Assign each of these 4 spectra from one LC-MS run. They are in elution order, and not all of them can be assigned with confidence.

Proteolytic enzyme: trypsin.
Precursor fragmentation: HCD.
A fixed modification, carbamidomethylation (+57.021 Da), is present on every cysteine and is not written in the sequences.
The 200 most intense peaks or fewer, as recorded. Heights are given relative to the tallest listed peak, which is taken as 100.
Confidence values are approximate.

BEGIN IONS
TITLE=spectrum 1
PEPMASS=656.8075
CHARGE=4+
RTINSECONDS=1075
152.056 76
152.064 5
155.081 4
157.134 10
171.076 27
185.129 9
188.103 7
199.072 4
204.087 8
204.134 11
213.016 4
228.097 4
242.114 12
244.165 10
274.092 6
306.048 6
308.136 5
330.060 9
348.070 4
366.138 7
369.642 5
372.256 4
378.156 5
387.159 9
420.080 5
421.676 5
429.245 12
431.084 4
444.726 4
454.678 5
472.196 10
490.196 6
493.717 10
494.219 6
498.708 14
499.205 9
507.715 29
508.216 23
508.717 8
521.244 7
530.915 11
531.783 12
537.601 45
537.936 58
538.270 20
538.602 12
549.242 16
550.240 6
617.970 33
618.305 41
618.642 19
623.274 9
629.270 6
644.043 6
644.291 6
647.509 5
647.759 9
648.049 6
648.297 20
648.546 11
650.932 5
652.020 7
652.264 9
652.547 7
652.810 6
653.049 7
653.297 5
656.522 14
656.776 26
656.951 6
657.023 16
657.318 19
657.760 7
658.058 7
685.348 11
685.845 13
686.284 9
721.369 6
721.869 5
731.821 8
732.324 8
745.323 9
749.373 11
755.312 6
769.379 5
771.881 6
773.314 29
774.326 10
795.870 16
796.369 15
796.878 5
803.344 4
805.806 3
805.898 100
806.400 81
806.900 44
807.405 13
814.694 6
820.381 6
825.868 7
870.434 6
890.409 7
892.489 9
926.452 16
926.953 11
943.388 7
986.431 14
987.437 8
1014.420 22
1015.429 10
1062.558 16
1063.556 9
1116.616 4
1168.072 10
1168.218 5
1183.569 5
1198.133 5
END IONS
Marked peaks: 204.134 is y2, 429.245 is y5, 892.489 is y10, 1062.558 is y12, 531.783 is y12²⁺, 685.348 is y15²⁺, 749.373 is y17²⁺, 805.898 is y18²⁺, 537.601 is y18³⁺, 926.452 is y21²⁺, 617.970 is y21³⁺, 629.270 is b6, 686.284 is b7, 773.314 is b8, 387.159 is b8²⁺, 943.388 is b10, 472.196 is b10²⁺, 1014.420 is b11, 507.715 is b11²⁺, 755.312 is b8-H2O, 378.156 is b8-H2O²⁺, 498.708 is b11-H2O²⁺, 745.323 is a8, 986.431 is a11, 652.547 is prec-NH3⁴⁺, 242.114 is internal P(+15.99)GA, 308.136 is internal P(+15.99)GH, 549.242 is internal P(+15.99)GAP(+15.99)GH, 499.205 is b11-H2O²⁺ 13C, 508.216 is b11²⁺ 13C, 508.717 is b11²⁺ 13C2, 537.936 is y18³⁺ 13C, 538.270 is y18³⁺ 13C2, 538.602 is y18³⁺ 13C3, 550.240 is internal P(+15.99)GAP(+15.99)GH 13C, 618.305 is y21³⁺ 13C, 618.642 is y21³⁺ 13C2, 685.845 is y15²⁺ 13C, 806.400 is y18²⁺ 13C, 806.900 is y18²⁺ 13C2, 807.405 is y18²⁺ 13C3, 926.953 is y21²⁺ 13C, 987.437 is a11 13C, 1015.429 is b11 13C, 1063.556 is y12 13C
Ranking:
1. GDRGENGSP(+15.99)GAP(+15.99)GAP(+15.99)GHP(+15.99)GPP(+15.99)GPVGPAGK (confidence 35%)

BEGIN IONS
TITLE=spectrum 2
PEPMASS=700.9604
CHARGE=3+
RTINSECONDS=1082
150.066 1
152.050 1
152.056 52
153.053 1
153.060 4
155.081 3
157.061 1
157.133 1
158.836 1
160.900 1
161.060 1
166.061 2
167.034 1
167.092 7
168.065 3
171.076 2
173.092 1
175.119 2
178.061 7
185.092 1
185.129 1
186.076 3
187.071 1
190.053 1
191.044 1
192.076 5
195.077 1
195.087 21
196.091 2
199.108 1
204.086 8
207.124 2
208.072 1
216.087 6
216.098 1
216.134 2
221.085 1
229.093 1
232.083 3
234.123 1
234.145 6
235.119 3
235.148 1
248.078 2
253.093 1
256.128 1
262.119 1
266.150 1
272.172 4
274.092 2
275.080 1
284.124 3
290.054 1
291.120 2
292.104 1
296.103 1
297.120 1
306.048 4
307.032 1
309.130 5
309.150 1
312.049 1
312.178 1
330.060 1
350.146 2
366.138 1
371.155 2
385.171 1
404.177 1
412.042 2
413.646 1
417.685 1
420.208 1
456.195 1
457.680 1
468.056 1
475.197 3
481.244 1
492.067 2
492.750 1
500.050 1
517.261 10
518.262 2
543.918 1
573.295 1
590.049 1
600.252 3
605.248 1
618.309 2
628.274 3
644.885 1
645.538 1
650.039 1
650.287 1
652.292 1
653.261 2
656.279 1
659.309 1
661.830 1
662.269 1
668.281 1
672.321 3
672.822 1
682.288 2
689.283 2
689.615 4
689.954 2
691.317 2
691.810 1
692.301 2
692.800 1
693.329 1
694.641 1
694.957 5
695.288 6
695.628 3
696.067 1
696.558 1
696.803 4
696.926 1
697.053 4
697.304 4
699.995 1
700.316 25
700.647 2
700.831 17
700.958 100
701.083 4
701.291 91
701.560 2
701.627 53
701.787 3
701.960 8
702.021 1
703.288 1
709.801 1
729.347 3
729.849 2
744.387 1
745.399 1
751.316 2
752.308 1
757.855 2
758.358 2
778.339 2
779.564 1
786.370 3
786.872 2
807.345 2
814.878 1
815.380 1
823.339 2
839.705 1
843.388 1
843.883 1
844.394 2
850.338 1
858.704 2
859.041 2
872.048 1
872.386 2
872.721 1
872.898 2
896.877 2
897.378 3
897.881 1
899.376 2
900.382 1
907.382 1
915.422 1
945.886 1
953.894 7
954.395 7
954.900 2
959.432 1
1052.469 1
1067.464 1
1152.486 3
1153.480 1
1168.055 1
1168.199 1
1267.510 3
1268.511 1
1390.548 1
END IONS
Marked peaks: 234.145 is y2, 420.208 is y4, 517.261 is y5, 618.309 is y6, 778.339 is y7, 907.382 is y8, 1152.486 is y11, 1267.510 is y12, 751.316 is y14²⁺, 823.339 is y16²⁺, 896.877 is y17²⁺, 953.894 is y18²⁺, 195.087 is b2, 309.130 is b3, 456.195 is b4, 600.252 is b6, 417.685 is b8²⁺, 475.197 is b9²⁺, 662.269 is b13²⁺, 216.134 is y2-H2O, 173.092 is y3-H2O²⁺, 291.120 is b3-H2O, 292.104 is b3-NH3, 653.261 is b13-H2O²⁺, 167.092 is a2, 694.957 is prec-H2O³⁺, 700.958 is prec³⁺, 256.128 is internal TPG, 284.124 is internal PGE, 350.146 is internal PHD, 371.155 is internal PGES, 385.171 is internal TPGE, 196.091 is b2 13C, 235.148 is y2 13C, 518.262 is y5 13C, 695.288 is prec-H2O³⁺ 13C, 695.628 is prec-H2O³⁺ 13C2, 701.291 is prec³⁺ 13C, 701.627 is prec³⁺ 13C2, 701.960 is prec³⁺ 13C3, 897.378 is y17²⁺ 13C, 897.881 is y17²⁺ 13C2, 954.395 is y18²⁺ 13C, 954.900 is y18²⁺ 13C2, 1153.480 is y11 13C, 1268.511 is y12 13C
Ranking:
1. GHNFGSPHDSGTECTPGESK (confidence 99%)

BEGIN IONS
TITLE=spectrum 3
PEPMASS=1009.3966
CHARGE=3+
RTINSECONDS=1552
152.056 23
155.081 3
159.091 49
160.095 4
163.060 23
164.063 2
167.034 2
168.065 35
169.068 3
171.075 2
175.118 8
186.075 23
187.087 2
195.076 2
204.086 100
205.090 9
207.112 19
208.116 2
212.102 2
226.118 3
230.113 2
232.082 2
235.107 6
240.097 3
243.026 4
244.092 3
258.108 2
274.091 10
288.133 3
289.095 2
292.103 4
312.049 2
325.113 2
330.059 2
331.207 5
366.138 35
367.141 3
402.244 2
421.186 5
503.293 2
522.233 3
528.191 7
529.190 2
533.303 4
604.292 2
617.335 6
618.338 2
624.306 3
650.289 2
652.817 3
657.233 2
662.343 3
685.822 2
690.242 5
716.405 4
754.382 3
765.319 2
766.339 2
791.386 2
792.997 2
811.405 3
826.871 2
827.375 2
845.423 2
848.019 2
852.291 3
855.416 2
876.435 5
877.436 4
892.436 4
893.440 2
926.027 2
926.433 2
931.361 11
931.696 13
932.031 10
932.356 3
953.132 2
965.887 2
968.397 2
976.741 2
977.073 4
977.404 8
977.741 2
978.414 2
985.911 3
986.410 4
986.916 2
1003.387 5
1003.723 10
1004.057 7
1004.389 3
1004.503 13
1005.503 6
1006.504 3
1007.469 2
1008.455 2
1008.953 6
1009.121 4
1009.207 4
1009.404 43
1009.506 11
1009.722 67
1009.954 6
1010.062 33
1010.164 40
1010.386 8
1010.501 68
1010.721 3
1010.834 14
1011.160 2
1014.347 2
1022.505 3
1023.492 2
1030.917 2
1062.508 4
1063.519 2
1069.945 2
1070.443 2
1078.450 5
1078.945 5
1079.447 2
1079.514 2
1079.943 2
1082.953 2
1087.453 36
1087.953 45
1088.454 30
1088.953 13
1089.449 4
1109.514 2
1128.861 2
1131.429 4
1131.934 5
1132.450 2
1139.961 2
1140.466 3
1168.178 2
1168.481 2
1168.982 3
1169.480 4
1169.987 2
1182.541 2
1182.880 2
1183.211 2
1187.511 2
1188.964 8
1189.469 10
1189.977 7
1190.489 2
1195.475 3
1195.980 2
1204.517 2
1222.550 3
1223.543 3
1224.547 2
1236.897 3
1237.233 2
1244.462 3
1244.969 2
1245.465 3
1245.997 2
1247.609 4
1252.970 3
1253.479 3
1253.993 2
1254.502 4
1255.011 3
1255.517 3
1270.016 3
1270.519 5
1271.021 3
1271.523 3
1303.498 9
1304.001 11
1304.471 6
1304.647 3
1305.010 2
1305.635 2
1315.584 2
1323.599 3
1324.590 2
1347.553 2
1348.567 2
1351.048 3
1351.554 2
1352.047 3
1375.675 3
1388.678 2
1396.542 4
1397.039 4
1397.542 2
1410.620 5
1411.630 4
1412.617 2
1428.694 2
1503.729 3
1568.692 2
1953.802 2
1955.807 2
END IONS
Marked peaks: 533.303 is y5, 662.343 is y6, 791.386 is y7, 892.436 is y8, 1007.469 is y9, 1222.550 is y11, 1131.429 is y19²⁺, 1188.964 is y20²⁺, 1252.970 is y21²⁺, 1303.498 is y22²⁺, 1396.542 is y23²⁺, 931.361 is y23³⁺, 235.107 is b2, 421.186 is b3, 522.233 is b4, 650.289 is b5, 765.319 is b6, 1139.961 is y20-H3PO4²⁺, 1244.462 is y21-NH3²⁺, 1254.502 is y22-H3PO4²⁺, 1347.553 is y23-H3PO4²⁺, 207.112 is a2, 976.741 is prec-H3PO4³⁺, 1003.387 is prec-H2O³⁺, 159.091 is W immonium, 160.095 is W immonium 13C, 208.116 is a2 13C, 893.440 is y8 13C, 931.696 is y23³⁺ 13C, 932.031 is y23³⁺ 13C2, 977.073 is prec-H3PO4³⁺ 13C, 977.404 is prec-H3PO4³⁺ 13C2, 977.741 is prec-H3PO4³⁺ 13C3, 1003.723 is prec-H2O³⁺ 13C, 1004.057 is prec-H2O³⁺ 13C2, 1004.389 is prec-H2O³⁺ 13C3, 1131.934 is y19²⁺ 13C, 1140.466 is y20-H3PO4²⁺ 13C, 1189.469 is y20²⁺ 13C, 1189.977 is y20²⁺ 13C2, 1190.489 is y20²⁺ 13C3, 1223.543 is y11 13C, 1224.547 is y11 13C2, 1244.969 is y21-NH3²⁺ 13C, 1245.465 is y21-NH3²⁺ 13C2, 1253.479 is y21²⁺ 13C, 1255.011 is y22-H3PO4²⁺ 13C, 1255.517 is y22-H3PO4²⁺ 13C2, 1304.001 is y22²⁺ 13C, 1397.039 is y23²⁺ 13C, 1397.542 is y23²⁺ 13C2
Ranking:
1. SFWTQDS(+79.97)DENEQEQQSDTEEGSNKK (confidence 55%)
2. SFWTQDSDENEQEQQS(+79.97)DTEEGSNKK (confidence 35%)

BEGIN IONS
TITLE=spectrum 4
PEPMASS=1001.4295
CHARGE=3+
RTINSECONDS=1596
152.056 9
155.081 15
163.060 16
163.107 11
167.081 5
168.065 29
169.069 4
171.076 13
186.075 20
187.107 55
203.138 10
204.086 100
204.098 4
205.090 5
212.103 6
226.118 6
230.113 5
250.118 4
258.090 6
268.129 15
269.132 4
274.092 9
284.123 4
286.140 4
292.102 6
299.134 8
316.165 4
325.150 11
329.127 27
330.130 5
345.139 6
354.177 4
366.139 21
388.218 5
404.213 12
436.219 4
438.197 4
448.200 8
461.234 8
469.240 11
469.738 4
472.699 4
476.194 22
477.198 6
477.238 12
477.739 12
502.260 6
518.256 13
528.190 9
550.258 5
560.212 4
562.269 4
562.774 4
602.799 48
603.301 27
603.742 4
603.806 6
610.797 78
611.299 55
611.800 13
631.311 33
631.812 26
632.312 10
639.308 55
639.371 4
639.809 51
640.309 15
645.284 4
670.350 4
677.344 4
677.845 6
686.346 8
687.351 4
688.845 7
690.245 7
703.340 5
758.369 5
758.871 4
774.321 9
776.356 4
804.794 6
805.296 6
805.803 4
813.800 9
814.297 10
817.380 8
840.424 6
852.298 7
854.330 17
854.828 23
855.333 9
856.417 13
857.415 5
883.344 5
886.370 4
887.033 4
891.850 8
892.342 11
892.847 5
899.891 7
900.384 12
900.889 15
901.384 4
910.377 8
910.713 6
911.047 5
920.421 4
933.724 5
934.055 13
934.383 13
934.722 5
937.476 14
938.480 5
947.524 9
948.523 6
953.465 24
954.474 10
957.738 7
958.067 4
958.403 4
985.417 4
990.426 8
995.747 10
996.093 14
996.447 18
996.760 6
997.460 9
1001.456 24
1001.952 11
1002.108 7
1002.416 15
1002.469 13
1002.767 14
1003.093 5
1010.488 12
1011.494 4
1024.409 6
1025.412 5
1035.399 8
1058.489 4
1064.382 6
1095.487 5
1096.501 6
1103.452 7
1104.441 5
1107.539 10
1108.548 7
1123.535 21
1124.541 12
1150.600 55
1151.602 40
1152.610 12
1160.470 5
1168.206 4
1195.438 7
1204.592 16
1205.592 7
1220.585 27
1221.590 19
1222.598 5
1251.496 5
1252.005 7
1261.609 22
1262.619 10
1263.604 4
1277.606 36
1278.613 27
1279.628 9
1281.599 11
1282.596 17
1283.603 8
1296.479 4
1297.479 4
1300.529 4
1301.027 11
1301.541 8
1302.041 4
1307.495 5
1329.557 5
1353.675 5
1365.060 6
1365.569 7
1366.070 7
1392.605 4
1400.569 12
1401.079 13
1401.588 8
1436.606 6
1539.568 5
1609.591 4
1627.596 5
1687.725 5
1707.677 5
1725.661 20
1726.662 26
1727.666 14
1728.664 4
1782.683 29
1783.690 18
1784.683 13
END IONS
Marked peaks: 388.218 is y4, 502.260 is y6, 686.346 is y8, 856.417 is y10, 953.465 is y11, 477.238 is y11²⁺, 1010.488 is y12, 1123.535 is y13, 562.269 is y13²⁺, 1220.585 is y14, 610.797 is y14²⁺, 1277.606 is y15, 639.308 is y15²⁺, 688.845 is y16²⁺, 258.090 is b2, 329.127 is b3, 476.194 is b4, 774.321 is b7, 1035.399 is b9, 1195.438 is b10, 1296.479 is b11, 1539.568 is b13, 1725.661 is b15, 1782.683 is b16, 448.200 is a4, 995.747 is prec-NH3³⁺, 268.129 is internal GPP(+15.99), 284.123 is internal P(+15.99)GP(+15.99), 299.134 is internal PNS, 316.165 is internal PAF, 325.150 is internal GPP(+15.99)G, 345.139 is internal TQD, 438.197 is internal P(+15.99)GPP(+15.99)G, 560.212 is internal PNSCT, 269.132 is internal GPP(+15.99) 13C, 330.130 is b3 13C, 477.198 is b4 13C, 477.739 is y11²⁺ 13C, 562.774 is y13²⁺ 13C, 611.299 is y14²⁺ 13C, 611.800 is y14²⁺ 13C2, 639.809 is y15²⁺ 13C, 640.309 is y15²⁺ 13C2, 687.351 is y8 13C, 857.415 is y10 13C, 954.474 is y11 13C, 1011.494 is y12 13C, 1124.541 is y13 13C, 1221.590 is y14 13C, 1222.598 is y14 13C2, 1278.613 is y15 13C, 1297.479 is b11 13C, 1726.662 is b15 13C, 1727.666 is b15 13C2, 1728.664 is b15 13C3, 1783.690 is b16 13C, 1784.683 is b16 13C2
Ranking:
1. CPAFPNSCTCTQDSVGPP(+15.99)GPP(+15.99)GP(+15.99)AGGP(+15.99)GAK (confidence 70%)